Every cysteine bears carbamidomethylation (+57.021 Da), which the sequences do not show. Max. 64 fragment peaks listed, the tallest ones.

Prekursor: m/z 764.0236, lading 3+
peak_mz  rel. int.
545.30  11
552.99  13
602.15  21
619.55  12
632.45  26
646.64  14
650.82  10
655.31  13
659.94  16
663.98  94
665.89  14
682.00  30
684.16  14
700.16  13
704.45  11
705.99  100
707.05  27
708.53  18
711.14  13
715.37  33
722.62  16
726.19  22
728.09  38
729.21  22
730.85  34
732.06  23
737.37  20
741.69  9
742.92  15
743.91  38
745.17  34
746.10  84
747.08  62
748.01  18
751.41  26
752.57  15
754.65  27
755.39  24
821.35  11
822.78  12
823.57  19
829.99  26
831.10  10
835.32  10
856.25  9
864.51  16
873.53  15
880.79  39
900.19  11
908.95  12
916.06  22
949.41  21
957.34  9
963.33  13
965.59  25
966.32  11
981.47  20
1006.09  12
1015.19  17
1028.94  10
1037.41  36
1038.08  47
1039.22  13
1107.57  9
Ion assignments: 545.30: y5 | 632.45: y6 +S | 981.47: y9 +GYE | 659.94: y12²⁺ +HEA | 730.85: y14²⁺ +AA | 880.79: y17²⁺ +DLA | 916.06: y18²⁺ +A | 1037.41: y20²⁺ +NE | 655.31: b13²⁺ | 829.99: b16²⁺ +GYE | 873.53: b17²⁺ +S | 908.95: b18²⁺ +A | 965.59: b19²⁺ +L | 1015.19: b20²⁺ +V
Candidates: {"SENEADLAAAHEAGYESALVSR": "99%"}
Modifications: none
Molecular formula: C95H148N28O38
Precursor error: -0.9 ppm
Explained intensity: 21%
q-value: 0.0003
Neutral mass: 2289.049 Da
Order taken from the database: S1-E2, N3-E4, D6-A8, H11-A13, G14-E16, S21-R22

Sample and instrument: Digestion enzyme: trypsin. The method of fragmentation was CID. Fragment m/z values are accurate only to about 0.5.